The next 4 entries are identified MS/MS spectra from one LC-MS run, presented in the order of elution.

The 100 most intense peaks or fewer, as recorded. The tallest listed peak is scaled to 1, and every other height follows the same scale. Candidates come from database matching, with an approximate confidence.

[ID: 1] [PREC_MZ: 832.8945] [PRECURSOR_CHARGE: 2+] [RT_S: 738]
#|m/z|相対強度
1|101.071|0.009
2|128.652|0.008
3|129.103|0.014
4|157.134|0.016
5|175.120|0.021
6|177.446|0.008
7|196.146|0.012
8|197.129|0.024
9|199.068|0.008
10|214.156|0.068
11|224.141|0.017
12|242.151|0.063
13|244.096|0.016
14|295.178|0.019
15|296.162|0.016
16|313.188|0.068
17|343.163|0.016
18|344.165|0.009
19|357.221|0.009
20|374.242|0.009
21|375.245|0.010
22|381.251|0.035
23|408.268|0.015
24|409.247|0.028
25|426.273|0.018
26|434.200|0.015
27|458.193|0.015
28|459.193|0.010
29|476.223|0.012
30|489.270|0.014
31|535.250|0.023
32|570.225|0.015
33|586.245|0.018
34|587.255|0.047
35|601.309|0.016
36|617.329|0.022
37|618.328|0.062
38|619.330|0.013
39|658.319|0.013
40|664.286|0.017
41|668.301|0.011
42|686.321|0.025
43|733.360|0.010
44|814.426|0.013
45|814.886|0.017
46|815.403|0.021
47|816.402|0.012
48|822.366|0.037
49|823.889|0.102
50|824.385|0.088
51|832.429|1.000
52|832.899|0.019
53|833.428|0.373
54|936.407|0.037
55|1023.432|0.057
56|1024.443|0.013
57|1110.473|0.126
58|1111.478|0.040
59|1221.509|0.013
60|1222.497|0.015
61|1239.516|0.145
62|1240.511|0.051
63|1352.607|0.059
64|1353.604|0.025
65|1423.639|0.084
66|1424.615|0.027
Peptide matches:
1. QLAIESSNGTETGSDR | confident
Molecular formula: C65H109N21O30 | Mass error: +5.7 ppm | Neutral mass: 1663.774 Da
Fragment ions: 101.071 -> a1, 175.120 -> y1, 214.156 -> a2, 224.141 -> b2-H2O, 242.151 -> b2, 295.178 -> b3-H2O, 296.162 -> b3-NH3, 313.188 -> b3, 409.247 -> b4-NH3, 426.273 -> b4, 434.200 -> y4, 535.250 -> y5, 664.286 -> y6, 822.366 -> y8, 823.889 -> precursor-H2O++, 824.385 -> precursor-H2O++ 13C, 832.899 -> precursor++, 936.407 -> y9, 1023.432 -> y10, 1024.443 -> y10 13C, 1110.473 -> y11, 1111.478 -> y11 13C, 1221.509 -> y12-H2O, 1222.497 -> y12-NH3, 1239.516 -> y12, 1240.511 -> y12 13C, 1352.607 -> y13, 1353.604 -> y13 13C, 1423.639 -> y14

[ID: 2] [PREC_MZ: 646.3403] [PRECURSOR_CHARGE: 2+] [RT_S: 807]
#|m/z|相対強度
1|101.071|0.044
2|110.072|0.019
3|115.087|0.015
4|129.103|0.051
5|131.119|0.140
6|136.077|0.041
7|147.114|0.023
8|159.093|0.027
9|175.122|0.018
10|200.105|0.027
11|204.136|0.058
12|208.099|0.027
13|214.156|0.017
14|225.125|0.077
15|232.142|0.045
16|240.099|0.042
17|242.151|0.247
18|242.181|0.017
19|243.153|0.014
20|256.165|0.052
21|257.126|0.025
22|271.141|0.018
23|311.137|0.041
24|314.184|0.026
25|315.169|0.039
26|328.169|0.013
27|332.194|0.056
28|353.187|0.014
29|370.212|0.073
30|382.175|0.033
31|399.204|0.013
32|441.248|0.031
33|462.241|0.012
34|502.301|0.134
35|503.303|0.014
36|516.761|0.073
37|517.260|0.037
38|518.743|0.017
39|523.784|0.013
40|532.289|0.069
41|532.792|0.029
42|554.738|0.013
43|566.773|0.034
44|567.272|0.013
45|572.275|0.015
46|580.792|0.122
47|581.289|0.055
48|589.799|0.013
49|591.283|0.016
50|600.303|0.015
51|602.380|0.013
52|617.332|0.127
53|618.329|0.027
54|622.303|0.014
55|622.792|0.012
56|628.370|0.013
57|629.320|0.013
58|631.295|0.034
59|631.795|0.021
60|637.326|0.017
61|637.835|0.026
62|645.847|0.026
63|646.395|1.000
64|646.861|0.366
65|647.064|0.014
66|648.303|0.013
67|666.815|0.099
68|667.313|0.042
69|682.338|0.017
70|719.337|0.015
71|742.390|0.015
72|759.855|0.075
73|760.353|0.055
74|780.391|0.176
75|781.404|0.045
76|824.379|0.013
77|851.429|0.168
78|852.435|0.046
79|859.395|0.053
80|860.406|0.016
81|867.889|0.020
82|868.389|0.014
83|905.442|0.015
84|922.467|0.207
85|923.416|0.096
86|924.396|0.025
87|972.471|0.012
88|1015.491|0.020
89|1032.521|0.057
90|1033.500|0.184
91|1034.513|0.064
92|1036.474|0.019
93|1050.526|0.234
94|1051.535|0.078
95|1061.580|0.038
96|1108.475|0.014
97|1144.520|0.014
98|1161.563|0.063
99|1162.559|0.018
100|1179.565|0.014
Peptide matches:
1. IQQAAYDGLQGK | confident
Molecular formula: C56H90N16O19 | Mass error: +7.1 ppm | Neutral mass: 1290.666 Da
Fragment ions: 101.071 -> imm. Q, 129.103 -> y1-H2O, 136.077 -> imm. Y, 147.114 -> y1, 200.105 -> internal QA, 204.136 -> y2, 214.156 -> a2, 225.125 -> b2-NH3, 242.151 -> b2, 243.153 -> b2 13C, 257.126 -> internal QQ, 271.141 -> internal QAA, 314.184 -> y3-H2O, 315.169 -> y3-NH3, 332.194 -> y3, 353.187 -> b3-NH3, 370.212 -> b3, 399.204 -> internal QQAA, 441.248 -> b4, 502.301 -> y5, 503.303 -> y5 13C, 516.761 -> y10-H2O++, 517.260 -> y10-H2O++ 13C, 580.792 -> y11-H2O++, 581.289 -> y11-H2O++ 13C, 589.799 -> y11++, 600.303 -> y6-NH3, 617.332 -> y6, 618.329 -> y6 13C, 780.391 -> y7, 851.429 -> y8, 852.435 -> y8 13C, 905.442 -> y9-NH3, 922.467 -> y9, 1032.521 -> y10-H2O, 1033.500 -> y10-NH3, 1034.513 -> y10-NH3 13C, 1050.526 -> y10, 1051.535 -> y10 13C, 1161.563 -> y11-NH3, 1162.559 -> y11-NH3 13C

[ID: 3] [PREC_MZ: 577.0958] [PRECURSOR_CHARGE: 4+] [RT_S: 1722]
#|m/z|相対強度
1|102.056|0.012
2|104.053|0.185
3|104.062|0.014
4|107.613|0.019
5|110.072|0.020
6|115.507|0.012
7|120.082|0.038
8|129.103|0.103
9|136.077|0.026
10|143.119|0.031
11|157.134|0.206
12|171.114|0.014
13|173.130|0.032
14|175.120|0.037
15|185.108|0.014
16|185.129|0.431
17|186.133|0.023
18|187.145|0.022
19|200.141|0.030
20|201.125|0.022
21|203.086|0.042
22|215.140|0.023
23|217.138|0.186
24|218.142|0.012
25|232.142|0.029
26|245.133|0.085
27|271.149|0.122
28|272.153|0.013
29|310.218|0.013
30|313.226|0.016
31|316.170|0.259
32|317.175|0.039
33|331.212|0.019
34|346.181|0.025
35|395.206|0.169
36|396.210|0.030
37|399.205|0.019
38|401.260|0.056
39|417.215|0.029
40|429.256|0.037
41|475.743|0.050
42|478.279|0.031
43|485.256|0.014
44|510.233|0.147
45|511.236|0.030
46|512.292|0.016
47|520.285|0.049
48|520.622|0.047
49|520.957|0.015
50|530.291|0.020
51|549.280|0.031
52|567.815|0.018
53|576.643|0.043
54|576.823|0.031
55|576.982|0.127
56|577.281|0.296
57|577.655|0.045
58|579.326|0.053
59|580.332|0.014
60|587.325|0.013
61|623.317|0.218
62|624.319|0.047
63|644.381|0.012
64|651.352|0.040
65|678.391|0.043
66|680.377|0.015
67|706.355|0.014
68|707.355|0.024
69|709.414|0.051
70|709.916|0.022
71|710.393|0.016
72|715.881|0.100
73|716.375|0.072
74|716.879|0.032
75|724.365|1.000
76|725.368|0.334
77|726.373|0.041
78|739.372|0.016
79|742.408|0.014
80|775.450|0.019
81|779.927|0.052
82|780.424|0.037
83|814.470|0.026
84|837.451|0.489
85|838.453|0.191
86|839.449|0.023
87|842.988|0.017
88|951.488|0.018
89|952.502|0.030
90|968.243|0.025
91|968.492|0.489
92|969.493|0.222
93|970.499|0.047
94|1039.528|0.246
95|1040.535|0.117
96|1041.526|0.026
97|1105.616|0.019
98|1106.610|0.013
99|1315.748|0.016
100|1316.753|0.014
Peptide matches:
1. AKIPVIAVDRPAEGPIVTFVGR | fairly confident
Molecular formula: C106H177N29O28 | Mass error: +9.7 ppm | Neutral mass: 2304.354 Da
Fragment ions: 102.056 -> imm. E, 120.082 -> imm. F, 175.120 -> y1, 200.141 -> b2, 232.142 -> y2, 313.226 -> b3, 331.212 -> y3, 478.279 -> y4, 579.326 -> y5, 580.332 -> y5 13C, 678.391 -> y6, 709.414 -> b14++, 709.916 -> b14++ 13C, 814.470 -> b16++
Another precursor seems to contribute: IAMITLDYGR (2+), giving 185.129 -> b2, 316.170 -> b3, 395.206 -> y3, 429.256 -> b4, 510.233 -> y4, 623.317 -> y5, 724.365 -> y6, 837.451 -> y7, 968.492 -> y8, 1039.528 -> y9

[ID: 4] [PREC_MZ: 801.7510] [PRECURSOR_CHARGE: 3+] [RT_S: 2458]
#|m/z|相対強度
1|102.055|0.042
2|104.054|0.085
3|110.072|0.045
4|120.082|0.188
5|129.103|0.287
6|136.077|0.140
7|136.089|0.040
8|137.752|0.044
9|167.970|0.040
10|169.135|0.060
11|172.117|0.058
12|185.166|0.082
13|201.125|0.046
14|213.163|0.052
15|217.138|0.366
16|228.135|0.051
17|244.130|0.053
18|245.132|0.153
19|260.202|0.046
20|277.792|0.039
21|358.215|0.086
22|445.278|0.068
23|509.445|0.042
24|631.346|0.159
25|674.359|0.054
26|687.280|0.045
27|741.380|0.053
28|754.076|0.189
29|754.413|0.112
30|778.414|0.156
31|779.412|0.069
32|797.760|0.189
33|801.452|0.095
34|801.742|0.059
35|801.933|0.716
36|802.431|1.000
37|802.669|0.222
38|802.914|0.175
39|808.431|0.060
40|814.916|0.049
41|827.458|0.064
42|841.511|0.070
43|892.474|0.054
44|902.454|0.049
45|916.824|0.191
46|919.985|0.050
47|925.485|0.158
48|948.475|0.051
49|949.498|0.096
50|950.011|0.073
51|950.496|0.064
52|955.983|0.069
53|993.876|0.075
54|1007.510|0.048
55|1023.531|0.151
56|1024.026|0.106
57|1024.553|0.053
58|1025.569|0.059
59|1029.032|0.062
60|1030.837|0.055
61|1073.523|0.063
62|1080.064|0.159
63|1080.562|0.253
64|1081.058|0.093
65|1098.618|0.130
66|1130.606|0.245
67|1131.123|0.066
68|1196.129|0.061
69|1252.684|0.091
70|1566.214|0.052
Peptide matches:
1. MLNFNYRIPTEVFFGEGQLK | fairly confident
Molecular formula: C112H167N27O30S | Mass error: +9.1 ppm | Neutral mass: 2402.231 Da
Fragment ions: 102.055 -> imm. E, 104.054 -> imm. M, 120.082 -> imm. F, 129.103 -> y1-H2O, 136.077 -> imm. Y, 217.138 -> a2, 245.132 -> b2, 260.202 -> y2, 445.278 -> y4, 631.346 -> y6, 778.414 -> y7, 779.412 -> y7 13C, 892.474 -> y15++, 925.485 -> y8, 949.498 -> y16++, 1007.510 -> y9-NH3, 1024.553 -> y9, 1080.064 -> y18++, 1080.562 -> y18++ 13C, 1081.058 -> y18++ 13C2

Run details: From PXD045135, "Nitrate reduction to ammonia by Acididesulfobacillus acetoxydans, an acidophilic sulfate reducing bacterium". The material is from Acididesulfobacillus acetoxydans. Sample details: strain: DSM 29876; material: cells; medium: anoxic basal medium with glycerol and yeast extract; time: mid-exponential phase; treatment: nitrate as electron acceptor (20 mM nitrate). Digestion: trypsin. Setup: Orbitrap Exploris 480, HCD.